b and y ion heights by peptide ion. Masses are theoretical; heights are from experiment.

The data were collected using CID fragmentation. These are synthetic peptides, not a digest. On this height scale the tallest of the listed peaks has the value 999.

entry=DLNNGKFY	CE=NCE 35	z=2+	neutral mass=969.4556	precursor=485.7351
	(789.389, 799) "b7+"
	(742.352, 999) "y6+"
	(642.321, 260) "b6+"
	(628.309, 350) "y5+"
	(514.226, 410) "b5+"
	(457.245, 509) "y3+"
	(428.222, 100) "y7++"
	(395.198, 80) "b7++"
	(371.680, 280) "y6++"
	(343.161, 100) "b3+"
	(329.150, 400) "y2+"
	(229.118, 420) "b2+"
	(182.081, 490) "y1+"

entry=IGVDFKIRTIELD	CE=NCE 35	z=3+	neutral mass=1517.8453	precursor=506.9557
	(703.388, 290) "y12++"
	(693.411, 999) "b12++"
	(674.877, 230) "y11++"
	(660.372, 10) "b6+"
	(636.869, 519) "b11++"
	(625.343, 100) "y10++"
	(572.348, 90) "b10++"
	(567.830, 220) "y9++"
	(494.295, 30) "y8++"
	(489.255, 120) "y4+"
	(465.282, 20) "b8++"
	(430.248, 20) "y7++"
	(385.208, 90) "b4+"
	(376.171, 20) "y3+"
	(247.129, 50) "y2+"
	(171.113, 20) "b2+"

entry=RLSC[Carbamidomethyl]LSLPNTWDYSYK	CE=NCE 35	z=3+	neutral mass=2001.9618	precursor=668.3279
	(1173.521, 230) "y9+"
	(1076.468, 10) "y8+"
	(1041.551, 10) "b9+"
	(962.425, 30) "y7+"
	(928.935, 20) "b15++"
	(861.378, 70) "y6+"
	(847.404, 20) "b14++"
	(830.455, 659) "b7+"
	(803.888, 40) "b13++"
	(722.356, 30) "b12++"
	(717.371, 100) "b6+"
	(687.322, 10) "y11++"
	(675.298, 40) "y5+"
	(643.806, 70) "y10++"
	(630.339, 30) "b5+"
	(587.264, 999) "y9++"
	(571.803, 100) "b10++"
	(560.271, 30) "y4+"
	(521.279, 10) "b9++"
	(517.255, 30) "b4+"
	(481.716, 10) "y7++"
	(464.258, 20) "b8++"
	(415.731, 50) "b7++"
	(397.208, 30) "y3+"
	(359.189, 20) "b6++"

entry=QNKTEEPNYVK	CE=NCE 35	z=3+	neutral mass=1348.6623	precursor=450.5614
	(620.340, 856) "y5+"
	(611.309, 143) "y10++"
	(602.286, 143) "b10++"
	(554.288, 999) "y9++"
	(552.751, 71) "b9++"
	(523.287, 143) "y4+"
	(490.240, 71) "y8++"
	(439.716, 500) "y7++"
	(414.198, 143) "b7++"
	(371.204, 571) "b3+"
	(365.672, 143) "b6++"
	(310.674, 856) "y5++"